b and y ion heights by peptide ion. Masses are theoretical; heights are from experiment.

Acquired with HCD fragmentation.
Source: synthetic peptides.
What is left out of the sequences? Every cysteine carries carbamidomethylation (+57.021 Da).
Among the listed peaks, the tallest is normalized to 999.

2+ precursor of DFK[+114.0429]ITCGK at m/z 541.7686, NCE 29
147.113	80	y1
204.134	190	y2
263.103	80	b2
364.165	280	y3
410.721	380	y6²⁺
465.213	699	y4
484.255	280	y7²⁺
505.241	430	b3
578.297	999	y5
618.325	90	b4
719.372	10	b5
820.435	529	y6
967.503	10	y7

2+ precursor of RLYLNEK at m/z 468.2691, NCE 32
147.113	659	y1
270.192	90	b2
276.155	190	y2
390.198	140	y3
433.256	490	b3
503.282	40	y4
546.340	679	b4
660.383	999	b5
666.346	40	y5
779.430	30	y6
789.425	689	b6

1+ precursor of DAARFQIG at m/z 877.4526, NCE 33
187.071	110	b2
258.108	110	b3
317.182	40	y3
414.210	270	b4
464.250	20	y4
561.278	100	b5
620.352	40	y5
689.337	110	b6
691.389	50	y6
762.426	999	y7
802.421	100	b7

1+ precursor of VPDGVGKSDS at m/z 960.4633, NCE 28
197.128	60	b2
308.109	10	y3
312.155	20	b3
369.177	280	b4
436.204	210	y4
468.245	390	b5
493.225	759	y5
525.267	170	b6
592.294	100	y6
649.315	709	y7
653.362	999	b7
740.394	280	b8
764.342	310	y8
855.421	649	b9
861.395	689	y9

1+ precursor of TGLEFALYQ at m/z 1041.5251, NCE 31
147.076	368	y1
159.076	57	b2
272.160	356	b3
310.140	792	y2
401.203	735	b4
494.261	92	y4
548.271	253	b5
619.309	999	b6
732.393	344	b7
895.456	92	b8

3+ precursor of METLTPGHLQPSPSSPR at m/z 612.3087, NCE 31
175.119	20	y1
261.090	440	b2
362.138	180	b3
364.190	20	y7²⁺
543.289	280	y5
553.291	150	y10²⁺
581.802	50	y11²⁺
630.321	999	y6
680.852	539	y13²⁺
727.373	789	y7
737.394	120	y14²⁺
787.918	450	y15²⁺
852.439	130	y16²⁺
855.432	190	y8
968.516	170	y9
1259.649	130	y12

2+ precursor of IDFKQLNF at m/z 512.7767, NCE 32
166.086	619	y1
229.118	699	b2
280.129	200	y2
376.187	70	b3
504.282	110	b4
521.272	90	y4
632.340	999	b5
649.367	310	y5
745.424	300	b6
796.435	440	y6
859.467	120	b7
911.462	440	y7

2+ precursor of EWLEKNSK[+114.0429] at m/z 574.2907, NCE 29
261.156	440	y1
316.129	320	b2
348.188	190	y2
416.730	90	y6²⁺
429.213	40	b3
462.231	160	y3
509.769	60	y7²⁺
590.326	420	y4
719.368	729	y5
832.452	999	y6

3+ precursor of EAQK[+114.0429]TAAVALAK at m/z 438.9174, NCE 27
147.113	130	y1
201.087	30	b2
218.150	220	y2
251.173	70	y5²⁺
286.692	30	y6²⁺
322.211	20	y7²⁺
329.146	30	b3
331.234	220	y3
372.734	10	y8²⁺
402.271	639	y4
493.803	60	y9²⁺
501.340	539	y5
557.833	20	y10²⁺
571.283	10	b4
572.377	999	y6
593.351	20	y11²⁺
643.414	549	y7
672.331	10	b5
743.368	20	b6
744.461	170	y8
814.405	60	b7

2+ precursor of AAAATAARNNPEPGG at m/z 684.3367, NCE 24
143.081	20	b2
214.119	60	b3
230.114	999	y3
285.156	50	b4
386.203	40	b5
456.209	80	y5
456.736	30	b10²⁺
457.241	40	b6
505.262	20	b11²⁺
528.278	10	b7
569.784	90	b12²⁺
618.310	10	b13²⁺
646.821	10	b14²⁺
798.422	20	b9
840.396	30	y8
911.433	60	y9
912.465	150	b10
982.470	60	y10
1083.518	60	y11
1138.560	679	b12
1154.555	10	y12

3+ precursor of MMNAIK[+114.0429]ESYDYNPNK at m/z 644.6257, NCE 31
147.113	90	y1
261.156	140	y2
263.088	300	b2
358.208	999	y3
377.131	280	b3
448.168	280	b4
457.206	30	y7²⁺
472.251	230	y4
561.252	70	b5
635.315	430	y5
649.281	20	b10²⁺
686.312	340	y10²⁺
742.854	210	y11²⁺
750.342	509	y6
778.373	120	y12²⁺
803.390	40	b6
835.394	90	y13²⁺
900.915	50	y14²⁺
913.405	320	y7
1000.437	480	y8
1129.480	480	y9
1297.555	20	b10
1371.618	210	y10
1484.702	30	y11

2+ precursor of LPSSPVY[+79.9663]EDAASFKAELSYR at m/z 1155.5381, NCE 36
175.119	410	y1
211.144	390	b2
298.176	100	b3
338.182	140	y2
385.208	250	b4
425.214	460	y3
538.298	569	y4
581.329	70	b6
667.341	410	y5
738.378	809	y6
865.377	290	y14²⁺
866.473	400	y7
914.911	90	y15²⁺
963.438	529	y16²⁺
1006.954	120	y17²⁺
1013.541	430	y8
1098.996	80	y19²⁺
1100.573	999	y9
1171.611	659	y10
1242.648	889	y11
1357.675	490	y12
1486.717	330	y13
1729.747	110	y14

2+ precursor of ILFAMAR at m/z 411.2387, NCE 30
175.119	90	y1
227.175	150	b2
246.156	20	y2
377.197	80	y3
448.234	220	y4
595.302	999	y5
708.386	220	y6